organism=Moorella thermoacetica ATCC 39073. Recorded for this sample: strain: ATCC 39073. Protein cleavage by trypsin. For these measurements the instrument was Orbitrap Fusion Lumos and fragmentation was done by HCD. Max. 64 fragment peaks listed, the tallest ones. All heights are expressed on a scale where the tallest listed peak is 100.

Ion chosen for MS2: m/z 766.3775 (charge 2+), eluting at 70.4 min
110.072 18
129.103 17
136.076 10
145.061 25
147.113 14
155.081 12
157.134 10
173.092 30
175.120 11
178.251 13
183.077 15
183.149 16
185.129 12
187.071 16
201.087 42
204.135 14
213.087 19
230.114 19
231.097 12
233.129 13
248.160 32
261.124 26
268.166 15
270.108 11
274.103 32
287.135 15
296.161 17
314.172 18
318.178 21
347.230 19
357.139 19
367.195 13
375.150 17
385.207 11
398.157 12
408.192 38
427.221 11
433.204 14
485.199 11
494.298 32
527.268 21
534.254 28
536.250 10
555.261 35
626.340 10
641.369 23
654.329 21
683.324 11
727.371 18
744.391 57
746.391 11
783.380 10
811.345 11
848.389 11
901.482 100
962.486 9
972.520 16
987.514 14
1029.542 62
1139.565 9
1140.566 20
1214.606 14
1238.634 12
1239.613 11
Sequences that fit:
1. SGETQGAPYFFVTK, near certain
Modified residues: none
Precursor mass error: +3.3 ppm
Bond coverage: 11 of 13
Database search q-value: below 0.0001
Precursor neutral mass: 1530.740 Da
Residues whose order the peaks leave open: S1-G2, P8-Y9
Assignments: {"y1": 147.113, "y2": 248.160, "y3": 347.230, "y4": 494.298, "y5": 641.369, "y7": 901.482, "y8": 972.520, "y9": 1029.542, "b2": 145.061, "b3": 274.103, "b4": 375.150, "y1-H2O": 129.103, "y10-NH3": 1140.566, "b4-H2O": 357.139, "b5-H2O": 485.199, "int. TQG": 287.135, "int. PYF": 408.192, "int. PYFF": 555.261, "int. PYFFV": 654.329, "immonium Y": 136.076}
Probably co-isolated: EAIALMEHYHISGVPITDNGK (3+), giving b2 201.087, y2 204.135, b3 314.172, y3 318.178, b4 385.207, y4 433.204, y5 534.254, y7 744.391, y10 987.514